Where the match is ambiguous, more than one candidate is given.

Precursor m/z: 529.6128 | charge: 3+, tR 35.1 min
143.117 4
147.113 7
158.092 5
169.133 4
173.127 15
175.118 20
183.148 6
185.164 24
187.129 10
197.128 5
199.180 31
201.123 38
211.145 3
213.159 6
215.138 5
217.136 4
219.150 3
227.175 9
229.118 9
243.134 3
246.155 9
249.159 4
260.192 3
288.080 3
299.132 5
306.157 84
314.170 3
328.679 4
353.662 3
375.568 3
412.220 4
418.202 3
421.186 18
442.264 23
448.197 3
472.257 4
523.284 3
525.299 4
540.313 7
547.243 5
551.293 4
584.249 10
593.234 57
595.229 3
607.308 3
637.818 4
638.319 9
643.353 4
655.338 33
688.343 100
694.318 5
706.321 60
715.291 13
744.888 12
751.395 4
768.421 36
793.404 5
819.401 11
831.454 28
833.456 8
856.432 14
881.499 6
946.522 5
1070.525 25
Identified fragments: 175.118: y1 +R, 306.157: y2 +M, 421.186: y3 +D, 593.234: y5 +GD, 706.321: y6 +L, 353.662: y6²⁺, 819.401: y7 +L, 229.118: b2 +DL, 655.338: b6, 768.421: b7 +I, 881.499: b8 +L, 158.092: y1-NH3, 523.284: b5-H2O, 638.319: b6-NH3, 751.395: b7-NH3, 201.123: a2, 199.180: internal IL-CO, 227.175: internal IL, 288.080: internal GDD, 299.132: internal PSN, 412.220: internal PSNI, 525.299: internal PSNIL
Match: DLKPSNILLGDDMR 0.99
Modifications: none; Molecular formula: C67H115N19O23S; Calculated mass: 1585.8134 Da; Precursor error: +2.0 ppm; Explained intensity: 52%; Cleavages seen: 8 of 13; Measured neutral mass: 1585.817 Da; Order not fixed by the main ion series: D1-L2, K3-N6, G10-D11

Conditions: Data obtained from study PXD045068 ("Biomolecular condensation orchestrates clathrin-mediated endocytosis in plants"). Species sampled: Arabidopsis thaliana. Cleaved with trypsin. The experiment used Q Exactive as its mass spectrometer.